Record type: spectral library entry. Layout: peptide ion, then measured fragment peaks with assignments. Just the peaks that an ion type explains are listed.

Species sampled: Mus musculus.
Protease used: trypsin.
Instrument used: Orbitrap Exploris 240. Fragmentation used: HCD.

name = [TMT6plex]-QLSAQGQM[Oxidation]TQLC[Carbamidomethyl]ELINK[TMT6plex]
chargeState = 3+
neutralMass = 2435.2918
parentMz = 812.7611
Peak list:
186.084;11 <int(QG)>
230.110;11 <int(TQ)>
230.166;49 <whole tag>
290.076;18 <int(C[Carbamidomethyl]E)>
358.223;19 <b(1)>
376.270;34 <y(1)>
403.158;18 <int(LC[Carbamidomethyl]E)>
471.306;27 <b(2)>
473.285;10 <y(2)-17>
490.311;100 <y(2)>
540.326;8 <b(3)-18>
558.336;44 <b(3)>
603.393;72 <y(3)>
611.362;10 <b(4)-18>
629.372;54 <b(4)>
716.475;37 <y(4)>
729.433;12 <a(5)>
757.428;77 <b(5)>
814.448;38 <b(6)>
845.515;25 <y(5)>
914.511;15 <a(7)>
942.505;71 <b(7)>
1005.543;43 <y(6)>
1025.540;9 <b(8)-64>
1089.538;11 <b(8)>
1118.626;20 <y(7)>
Confidence in the match: 99%

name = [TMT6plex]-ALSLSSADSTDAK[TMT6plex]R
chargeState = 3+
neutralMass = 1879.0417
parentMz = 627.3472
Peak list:
112.085;7 <immonium R-17>
175.116;34 <y(1)>
230.167;100 <whole tag>
273.208;14 <a(1)>
301.203;20 <b(1)>
302.206;31 <y(3)^2+>
414.284;18 <b(2)>
453.757;48 <y(6)^2+>
473.321;8 <a(3)>
501.315;23 <b(3)>
586.377;7 <y(3)-17>
603.404;12 <y(3)>
614.398;22 <b(4)>
633.817;11 <y(10)^2+>
701.435;14 <b(5)>
733.875;15 <y(12)^2+>
788.457;10 <b(6)>
790.416;8 <y(13)^2+>
906.506;10 <y(6)>
974.520;29 <b(8)>
1004.506;8 <y(7)-17>
1021.530;8 <y(7)>
1179.601;7 <y(9)>
1266.625;13 <y(10)>
Confidence in the match: 99%